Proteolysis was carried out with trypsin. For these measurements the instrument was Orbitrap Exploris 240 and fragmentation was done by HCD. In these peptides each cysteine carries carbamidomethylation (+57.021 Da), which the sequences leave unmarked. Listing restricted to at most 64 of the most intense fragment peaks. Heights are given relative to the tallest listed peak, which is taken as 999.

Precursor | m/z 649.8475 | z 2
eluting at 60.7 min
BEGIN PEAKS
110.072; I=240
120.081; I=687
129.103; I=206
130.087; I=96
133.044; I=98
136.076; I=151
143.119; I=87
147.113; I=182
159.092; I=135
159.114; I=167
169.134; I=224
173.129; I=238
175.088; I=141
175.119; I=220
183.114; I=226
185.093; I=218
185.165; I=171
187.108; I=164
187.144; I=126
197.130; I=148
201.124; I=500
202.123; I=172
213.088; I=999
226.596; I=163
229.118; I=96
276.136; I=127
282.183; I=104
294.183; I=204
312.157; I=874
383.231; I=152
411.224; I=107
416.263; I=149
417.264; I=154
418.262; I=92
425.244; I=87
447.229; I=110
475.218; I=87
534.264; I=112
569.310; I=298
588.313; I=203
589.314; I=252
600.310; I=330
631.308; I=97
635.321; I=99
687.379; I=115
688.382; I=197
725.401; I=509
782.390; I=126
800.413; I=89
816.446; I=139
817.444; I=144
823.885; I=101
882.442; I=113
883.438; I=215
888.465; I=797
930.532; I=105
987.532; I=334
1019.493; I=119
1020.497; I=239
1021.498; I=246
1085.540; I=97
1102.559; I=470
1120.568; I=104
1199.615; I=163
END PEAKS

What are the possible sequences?
VPDVYGVFQFK, high, 99%

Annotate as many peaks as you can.
120.081 imm F, 129.103 y1-18, 130.087 y1-17, 136.076 imm Y, 147.113 y1, 169.134 a2, 185.093 internal PD-28, 197.130 b2, 213.088 internal PD, 276.136 internal FQ, 294.183 y2, 312.157 b3, 383.231 a4, 411.224 b4, 475.218 internal PDVY, 569.310 y4, 600.310 y10^2, 631.308 b6, 725.401 y6, 888.465 y7, 987.532 y8, 1085.540 y9-17, 1102.559 y9, 1199.615 y10

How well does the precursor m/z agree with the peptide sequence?
The calculated value is m/z 649.8426, and the resulting error is +7.5 ppm.

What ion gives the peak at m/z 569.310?
The peak at m/z 569.310 comes from y4, that is, the last 4 residues (FQFK), charge 1+.

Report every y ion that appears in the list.
y1, y2, y4, y6, y7, y8, y9 and y10.